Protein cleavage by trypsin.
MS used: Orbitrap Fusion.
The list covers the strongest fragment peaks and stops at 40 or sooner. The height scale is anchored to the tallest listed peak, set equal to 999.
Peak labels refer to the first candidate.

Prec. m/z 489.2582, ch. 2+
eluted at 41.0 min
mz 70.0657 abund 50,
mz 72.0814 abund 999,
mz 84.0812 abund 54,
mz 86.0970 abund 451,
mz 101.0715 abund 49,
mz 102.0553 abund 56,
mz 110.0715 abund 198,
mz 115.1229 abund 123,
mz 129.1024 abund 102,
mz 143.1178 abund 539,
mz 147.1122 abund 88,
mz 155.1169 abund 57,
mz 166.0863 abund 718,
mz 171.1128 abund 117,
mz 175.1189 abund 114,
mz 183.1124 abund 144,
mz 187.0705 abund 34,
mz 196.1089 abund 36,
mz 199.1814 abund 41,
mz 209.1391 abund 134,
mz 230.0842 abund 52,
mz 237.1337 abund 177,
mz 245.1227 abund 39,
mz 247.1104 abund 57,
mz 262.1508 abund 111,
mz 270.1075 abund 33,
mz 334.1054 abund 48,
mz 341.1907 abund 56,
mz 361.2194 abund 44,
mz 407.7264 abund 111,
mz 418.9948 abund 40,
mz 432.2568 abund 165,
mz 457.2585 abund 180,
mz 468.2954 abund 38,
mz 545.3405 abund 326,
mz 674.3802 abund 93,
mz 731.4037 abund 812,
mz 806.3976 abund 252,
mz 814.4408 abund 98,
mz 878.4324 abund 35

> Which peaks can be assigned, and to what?
175.1189 y1 +R | 262.1508 y2 +S | 361.2194 y3 +V | 432.2568 y4 +A | 545.3405 y5 +L | 674.3802 y6 +E | 731.4037 y7 +G | 878.4324 y8 +M(ox) | 247.1104 b2 +VM(ox) | 245.1227 y2-NH3 | 814.4408 y8-CH4SO | 183.1124 b2-CH4SO | 457.2585 prec-CH4SO²⁺ | 143.1178 AV-CO internal | 171.1128 AV internal | 187.0705 GE internal | 334.1054 M(ox)GE internal | 72.0814 immonium V | 86.0970 immonium L/I | 102.0553 immonium E

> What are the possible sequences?
1) VM(ox)GELAVSR, confident